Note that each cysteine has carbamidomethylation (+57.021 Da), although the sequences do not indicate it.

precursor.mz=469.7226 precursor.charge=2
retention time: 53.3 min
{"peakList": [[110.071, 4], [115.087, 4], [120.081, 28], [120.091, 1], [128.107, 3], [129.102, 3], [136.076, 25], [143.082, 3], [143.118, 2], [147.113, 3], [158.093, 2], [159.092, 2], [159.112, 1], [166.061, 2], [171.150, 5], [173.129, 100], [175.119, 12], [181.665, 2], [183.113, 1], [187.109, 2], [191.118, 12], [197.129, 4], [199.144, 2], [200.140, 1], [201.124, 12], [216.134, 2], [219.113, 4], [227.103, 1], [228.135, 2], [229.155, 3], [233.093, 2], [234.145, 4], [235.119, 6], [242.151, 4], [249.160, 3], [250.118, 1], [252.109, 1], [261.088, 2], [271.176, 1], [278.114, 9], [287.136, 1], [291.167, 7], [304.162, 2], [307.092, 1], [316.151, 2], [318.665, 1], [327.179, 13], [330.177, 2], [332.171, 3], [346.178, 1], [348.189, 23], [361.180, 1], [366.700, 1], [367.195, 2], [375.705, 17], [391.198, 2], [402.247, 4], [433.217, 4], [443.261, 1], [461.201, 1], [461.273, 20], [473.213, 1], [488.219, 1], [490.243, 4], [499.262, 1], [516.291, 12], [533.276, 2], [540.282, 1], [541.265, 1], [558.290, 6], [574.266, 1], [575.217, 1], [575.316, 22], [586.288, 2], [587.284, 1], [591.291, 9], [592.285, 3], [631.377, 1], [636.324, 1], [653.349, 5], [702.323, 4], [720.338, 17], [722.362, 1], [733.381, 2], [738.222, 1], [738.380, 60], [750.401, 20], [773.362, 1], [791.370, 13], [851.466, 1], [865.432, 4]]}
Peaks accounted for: 175.119 y1 +R | 304.162 y2 +E | 490.243 y3 +W | 591.291 y4 +T | 720.338 y5 +E | 791.370 y6 +A | 219.113 b2 +FA | 158.093 y1-NH3 | 287.136 y2-NH3 | 473.213 y3-NH3 | 574.266 y4-NH3 | 702.323 y5-H2O | 773.362 y6-H2O | 191.118 a2 | 120.081 immonium F | 159.092 immonium W
Possible identities:
1. FAETWER 0.99
Modified residues: none; Monoisotopic mass: 937.4294 Da; Mass error: +1.3 ppm; Explained intensity: 19%; Bonds covered: 6 of 6; Species: Mycobacterium tuberculosis; Precursor neutral mass: 937.431 Da; Order not fixed by the main ion series: none
Apparently also in the isolation window: SLYNLGGSK/2 at m/z 469.75, with 147.113 y1 | 201.124 b2 | 234.145 y2 | 291.167 y3 | 348.189 y4 | 461.273 y5 | 575.316 y6 | 738.380 y7 | 851.466 y8

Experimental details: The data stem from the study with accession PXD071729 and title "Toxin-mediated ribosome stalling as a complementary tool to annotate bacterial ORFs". The sample material stems from Mycobacterium tuberculosis H37Rv. Protein cleavage by trypsin. The instrument used was Orbitrap Eclipse.